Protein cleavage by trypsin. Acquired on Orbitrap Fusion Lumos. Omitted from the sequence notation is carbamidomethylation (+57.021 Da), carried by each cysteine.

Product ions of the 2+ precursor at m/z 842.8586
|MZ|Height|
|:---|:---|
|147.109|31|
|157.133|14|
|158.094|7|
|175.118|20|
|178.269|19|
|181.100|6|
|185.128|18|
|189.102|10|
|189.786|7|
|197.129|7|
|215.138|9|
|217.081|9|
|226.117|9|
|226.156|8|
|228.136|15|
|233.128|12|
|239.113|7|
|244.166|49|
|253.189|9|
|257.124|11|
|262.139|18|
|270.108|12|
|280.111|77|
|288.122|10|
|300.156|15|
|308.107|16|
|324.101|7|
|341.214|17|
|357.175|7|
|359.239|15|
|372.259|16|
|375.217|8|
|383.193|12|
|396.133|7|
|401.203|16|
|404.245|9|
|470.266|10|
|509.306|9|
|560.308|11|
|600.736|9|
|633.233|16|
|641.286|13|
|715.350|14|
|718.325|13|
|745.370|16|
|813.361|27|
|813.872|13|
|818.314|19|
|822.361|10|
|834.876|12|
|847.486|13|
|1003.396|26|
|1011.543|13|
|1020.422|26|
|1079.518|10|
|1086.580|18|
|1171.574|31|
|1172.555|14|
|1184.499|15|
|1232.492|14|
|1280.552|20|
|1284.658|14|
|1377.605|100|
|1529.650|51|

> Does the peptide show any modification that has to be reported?
No, none.

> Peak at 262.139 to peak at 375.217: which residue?
Between the peaks lies a gap of 113.078, matching leucine or isoleucine (L/I), for which the residue mass is 113.084.

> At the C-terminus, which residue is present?
Lysine [K].

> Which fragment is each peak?
  262.139 y2
  375.217 y3
  560.308 y5
  745.370 y7
  1020.422 y9
  1280.552 y11
  1377.605 y12
  308.107 b2
  1003.396 y9-NH3
  280.111 a2
  257.124 int. AGQ
  357.175 int. QLD
  633.233 int. PPYCD

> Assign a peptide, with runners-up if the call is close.
CFPPYCDNAGQLDK
How sure: 99%

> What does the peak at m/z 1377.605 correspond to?
Identity of m/z 1377.605: y12 - the last 12 residues (PPYCDNAGQLDK), charge 1+.

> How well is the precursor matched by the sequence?
Computed m/z 842.8583, giving +0.3 ppm error.

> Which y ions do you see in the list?
y2, y3, y5, y7, y9, y11 and y12.

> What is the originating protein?
Uncharacterized protein (g.37650, A0A1B6GP07, Cuerna arida), residues 19 to 32.